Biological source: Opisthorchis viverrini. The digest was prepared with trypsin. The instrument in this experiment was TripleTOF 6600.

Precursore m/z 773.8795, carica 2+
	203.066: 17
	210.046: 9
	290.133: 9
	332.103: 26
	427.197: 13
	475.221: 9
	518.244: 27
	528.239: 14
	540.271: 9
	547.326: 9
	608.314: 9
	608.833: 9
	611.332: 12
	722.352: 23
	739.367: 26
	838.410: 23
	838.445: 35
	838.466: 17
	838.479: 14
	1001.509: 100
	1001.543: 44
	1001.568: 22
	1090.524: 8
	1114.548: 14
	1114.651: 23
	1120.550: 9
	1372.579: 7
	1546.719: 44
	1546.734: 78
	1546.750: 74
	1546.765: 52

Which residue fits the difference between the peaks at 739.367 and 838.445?
The spacing comes out at 99.078. That corresponds to valine (V), residue mass 99.068.

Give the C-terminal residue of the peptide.
Residue: arginine (R).

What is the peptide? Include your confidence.
SDETLYVQALHDR
How sure: confident, 99%
Other candidates: none

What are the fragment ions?
1001.509 is y8; 1546.734 is prec; 838.445 is y7; 332.103 is b3; 739.367 is y6; 722.352 is y6-NH3; 203.066 is b2; 528.239 is b5-H2O; 427.197 is y3; 611.332 is y5; 608.314 is y10 2+; 1120.550 is b10